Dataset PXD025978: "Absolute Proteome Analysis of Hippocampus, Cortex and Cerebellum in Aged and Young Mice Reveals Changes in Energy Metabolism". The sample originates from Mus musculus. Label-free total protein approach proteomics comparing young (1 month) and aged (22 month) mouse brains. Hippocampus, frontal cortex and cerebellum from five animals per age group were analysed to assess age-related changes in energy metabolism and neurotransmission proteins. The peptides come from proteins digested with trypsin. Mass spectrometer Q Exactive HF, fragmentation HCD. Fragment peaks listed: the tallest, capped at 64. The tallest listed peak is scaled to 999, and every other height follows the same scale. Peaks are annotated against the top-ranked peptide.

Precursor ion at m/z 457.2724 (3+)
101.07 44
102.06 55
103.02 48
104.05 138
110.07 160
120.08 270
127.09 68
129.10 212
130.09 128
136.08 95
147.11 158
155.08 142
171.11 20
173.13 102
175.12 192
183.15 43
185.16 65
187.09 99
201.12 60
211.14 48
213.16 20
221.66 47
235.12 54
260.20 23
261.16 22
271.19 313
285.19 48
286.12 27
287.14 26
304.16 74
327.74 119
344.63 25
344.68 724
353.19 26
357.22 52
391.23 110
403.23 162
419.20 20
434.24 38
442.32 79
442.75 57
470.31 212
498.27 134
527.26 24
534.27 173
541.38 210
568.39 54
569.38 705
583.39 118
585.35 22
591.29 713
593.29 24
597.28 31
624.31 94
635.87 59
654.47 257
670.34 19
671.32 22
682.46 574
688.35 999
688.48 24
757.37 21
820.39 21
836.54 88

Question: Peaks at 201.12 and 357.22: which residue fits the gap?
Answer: The gap amounts to 156.10; the matching residue is arginine (R) at residue mass 156.10.

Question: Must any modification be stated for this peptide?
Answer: No, nothing to report.

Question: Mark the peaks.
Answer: [(175.12, "y1"), (304.16, "y2"), (403.23, "y3"), (534.27, "y4"), (591.29, "y5"), (688.35, "y6"), (344.68, "y6++"), (585.35, "y10++"), (635.87, "y11++"), (201.12, "b2"), (357.22, "b3"), (470.31, "b4"), (569.38, "b5"), (285.19, "b5++"), (682.46, "b6"), (836.54, "b8"), (287.14, "y2-NH3"), (670.34, "y6-H2O"), (671.32, "y6-NH3"), (173.13, "a2"), (442.32, "a4"), (541.38, "a5"), (654.47, "a6"), (127.09, "int. PG-CO"), (155.08, "int. PG"), (183.15, "int. LP-CO"), (185.16, "int. LV-CO"), (211.14, "int. LP"), (213.16, "int. LV"), (286.12, "int. PGM"), (102.06, "immonium E"), (104.05, "immonium M")]

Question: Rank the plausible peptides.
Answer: VTRLVLPGMVER
How sure: high

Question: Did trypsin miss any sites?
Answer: The number of missed sites is 1: after R3.